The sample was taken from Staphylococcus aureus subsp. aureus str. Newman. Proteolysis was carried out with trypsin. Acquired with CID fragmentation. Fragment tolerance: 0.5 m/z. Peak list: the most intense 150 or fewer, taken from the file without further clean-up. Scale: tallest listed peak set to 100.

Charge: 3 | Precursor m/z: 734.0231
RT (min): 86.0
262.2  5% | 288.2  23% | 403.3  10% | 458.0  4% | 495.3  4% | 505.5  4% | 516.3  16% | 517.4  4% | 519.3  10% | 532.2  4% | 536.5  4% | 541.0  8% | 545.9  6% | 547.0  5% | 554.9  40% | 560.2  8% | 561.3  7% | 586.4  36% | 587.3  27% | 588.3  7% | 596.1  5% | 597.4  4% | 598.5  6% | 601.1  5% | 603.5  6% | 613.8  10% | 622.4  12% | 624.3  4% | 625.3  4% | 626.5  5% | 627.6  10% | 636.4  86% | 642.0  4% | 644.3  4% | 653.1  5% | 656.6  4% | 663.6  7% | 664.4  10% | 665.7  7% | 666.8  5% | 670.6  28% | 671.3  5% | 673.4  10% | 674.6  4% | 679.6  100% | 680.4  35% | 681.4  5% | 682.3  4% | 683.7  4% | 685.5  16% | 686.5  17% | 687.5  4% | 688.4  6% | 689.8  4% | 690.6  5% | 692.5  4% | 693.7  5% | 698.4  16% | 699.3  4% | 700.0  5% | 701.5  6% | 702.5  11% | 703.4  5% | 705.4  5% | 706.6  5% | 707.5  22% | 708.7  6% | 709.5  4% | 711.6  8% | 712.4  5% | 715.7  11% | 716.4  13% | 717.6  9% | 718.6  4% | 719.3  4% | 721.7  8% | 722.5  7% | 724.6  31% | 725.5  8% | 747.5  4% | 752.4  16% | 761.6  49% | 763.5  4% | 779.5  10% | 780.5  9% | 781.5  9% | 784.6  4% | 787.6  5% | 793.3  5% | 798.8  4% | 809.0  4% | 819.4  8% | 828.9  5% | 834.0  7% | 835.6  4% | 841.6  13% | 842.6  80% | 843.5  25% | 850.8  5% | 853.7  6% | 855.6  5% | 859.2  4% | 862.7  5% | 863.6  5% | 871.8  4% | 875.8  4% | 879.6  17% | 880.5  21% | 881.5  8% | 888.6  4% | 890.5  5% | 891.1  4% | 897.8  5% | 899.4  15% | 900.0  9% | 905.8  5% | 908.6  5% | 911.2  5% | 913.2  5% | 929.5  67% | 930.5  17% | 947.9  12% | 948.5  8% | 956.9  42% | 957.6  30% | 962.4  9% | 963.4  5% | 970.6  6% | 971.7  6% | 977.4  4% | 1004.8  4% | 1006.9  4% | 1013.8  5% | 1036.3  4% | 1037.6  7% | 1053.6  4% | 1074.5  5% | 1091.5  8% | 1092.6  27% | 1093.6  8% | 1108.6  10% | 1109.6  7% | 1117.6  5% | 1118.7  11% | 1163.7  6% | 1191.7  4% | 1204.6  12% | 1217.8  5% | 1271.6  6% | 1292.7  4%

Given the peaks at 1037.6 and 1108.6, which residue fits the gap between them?
Taking the difference yields 71.0, in agreement with alanine (A), residue mass 71.0.

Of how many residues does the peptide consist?
18 residues in total.

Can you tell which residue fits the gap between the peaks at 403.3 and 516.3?
Gap 113.0: leucine or isoleucine (L/I), residue mass 113.1.

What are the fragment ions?
288.2 y(2) +LR, 403.3 y(3) +D, 516.3 y(4) +L, 842.6 y(6) +YY, 929.5 y(7) +S, 1092.6 y(8) +Y, 1163.7 y(9) +A, 1292.7 y(10) +E, 711.6 y(11)++ +E, 664.4 b(6), 779.5 b(7) +D, 1037.6 b(9) +EE, 519.3 b(9)++, 1108.6 b(10) +A, 554.9 b(10)++, 1271.6 b(11) +Y, 636.4 b(11)++, 761.6 b(13)++ +SY, 899.4 b(15)++ +YL, 956.9 b(16)++ +D, 702.5 y(11)-H2O++, 752.4 b(13)-H2O++, 947.9 b(16)-H2O++, 679.6 y(5) or b(12)++, 517.4 y(4) isotope, 843.5 y(6) isotope, 930.5 y(7) isotope, 1093.6 y(8) isotope, 1109.6 b(10) isotope

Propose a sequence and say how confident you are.
VKEHGLDEEAYSYYLDLR
Match probability: 99%
Next best: nothing close

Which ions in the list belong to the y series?
y2, y3, y4, y6, y7, y8, y9, y10 and y11.

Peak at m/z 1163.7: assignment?
m/z 1163.7, ion y(9), the last 9 residues (AYSYYLDLR), charge 1+.